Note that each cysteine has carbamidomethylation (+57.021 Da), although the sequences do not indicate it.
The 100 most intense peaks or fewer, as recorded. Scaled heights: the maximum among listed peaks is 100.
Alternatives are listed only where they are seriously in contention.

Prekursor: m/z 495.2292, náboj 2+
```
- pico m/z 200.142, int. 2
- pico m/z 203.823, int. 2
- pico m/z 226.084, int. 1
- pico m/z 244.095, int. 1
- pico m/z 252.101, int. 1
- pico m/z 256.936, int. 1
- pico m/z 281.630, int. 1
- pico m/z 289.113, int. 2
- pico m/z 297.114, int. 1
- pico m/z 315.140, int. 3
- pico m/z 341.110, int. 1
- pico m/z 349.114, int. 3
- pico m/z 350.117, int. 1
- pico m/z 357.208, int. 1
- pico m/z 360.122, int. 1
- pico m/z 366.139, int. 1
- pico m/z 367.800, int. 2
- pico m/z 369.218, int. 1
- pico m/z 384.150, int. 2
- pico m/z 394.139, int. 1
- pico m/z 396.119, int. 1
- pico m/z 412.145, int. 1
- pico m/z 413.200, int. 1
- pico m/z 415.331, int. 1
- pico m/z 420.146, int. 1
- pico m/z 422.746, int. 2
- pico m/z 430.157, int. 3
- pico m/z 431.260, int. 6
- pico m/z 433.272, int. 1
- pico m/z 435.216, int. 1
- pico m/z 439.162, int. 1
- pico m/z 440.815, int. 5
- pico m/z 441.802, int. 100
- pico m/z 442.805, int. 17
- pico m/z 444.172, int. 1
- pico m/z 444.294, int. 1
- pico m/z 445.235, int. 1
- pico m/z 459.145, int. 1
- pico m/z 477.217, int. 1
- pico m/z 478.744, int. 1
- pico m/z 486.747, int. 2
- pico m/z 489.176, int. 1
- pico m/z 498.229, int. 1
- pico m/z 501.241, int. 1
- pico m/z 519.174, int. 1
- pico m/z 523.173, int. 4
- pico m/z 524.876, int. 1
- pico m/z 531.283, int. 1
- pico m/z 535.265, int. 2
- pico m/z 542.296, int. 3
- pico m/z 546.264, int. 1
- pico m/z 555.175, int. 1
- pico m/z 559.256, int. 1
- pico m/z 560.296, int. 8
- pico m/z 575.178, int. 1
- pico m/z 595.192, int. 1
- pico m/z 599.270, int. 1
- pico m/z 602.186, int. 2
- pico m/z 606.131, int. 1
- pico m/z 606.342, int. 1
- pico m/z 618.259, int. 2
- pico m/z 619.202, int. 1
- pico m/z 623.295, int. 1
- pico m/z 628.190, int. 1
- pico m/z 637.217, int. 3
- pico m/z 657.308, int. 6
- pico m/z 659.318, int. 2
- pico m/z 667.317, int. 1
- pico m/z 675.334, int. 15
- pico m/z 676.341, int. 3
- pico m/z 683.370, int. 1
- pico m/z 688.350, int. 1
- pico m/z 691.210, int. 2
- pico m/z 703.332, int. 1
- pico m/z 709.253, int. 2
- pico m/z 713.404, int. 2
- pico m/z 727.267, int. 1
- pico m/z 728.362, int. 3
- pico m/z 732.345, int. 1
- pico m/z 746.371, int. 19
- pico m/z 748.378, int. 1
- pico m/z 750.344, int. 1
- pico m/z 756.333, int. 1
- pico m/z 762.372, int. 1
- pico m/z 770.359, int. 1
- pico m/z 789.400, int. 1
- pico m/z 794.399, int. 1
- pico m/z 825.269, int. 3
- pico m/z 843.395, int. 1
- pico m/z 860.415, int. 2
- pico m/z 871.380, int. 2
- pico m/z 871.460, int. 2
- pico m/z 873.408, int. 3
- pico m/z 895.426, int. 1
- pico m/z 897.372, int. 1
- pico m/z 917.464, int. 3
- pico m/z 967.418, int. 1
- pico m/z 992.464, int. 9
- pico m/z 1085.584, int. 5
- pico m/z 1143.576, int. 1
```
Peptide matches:
1. ENADENAVK	0.99
Error: -2.3 ppm | Matched intensity: 21% | Cleavages seen: 5 of 8 | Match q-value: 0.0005 | Source protein: Lipoprotein-releasing system permease protein (SAMN05444388_101876, A0A1M5HIH5) | Protein positions: 204-212 | Species: Flavobacterium johnsoniae | Residues whose order the peaks leave open: N6-K9
Fragment matches:
226.08  b2-H2O+
244.10  b2+
412.15  b4-H2O+
430.16  b4+
431.26  y4+
542.30  y5-H2O+
560.30  y5+
675.33  y6+
676.34  y6+ isotope
727.27  b7-NH3+
728.36  y7-H2O+
746.37  y7+
843.40  y8-NH3+
860.42  y8+

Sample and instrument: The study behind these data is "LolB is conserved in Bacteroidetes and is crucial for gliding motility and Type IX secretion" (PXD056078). Sample species: Flavobacterium johnsoniae. The proteins underwent trypsin digestion. The spectra were recorded on timsTOF Pro.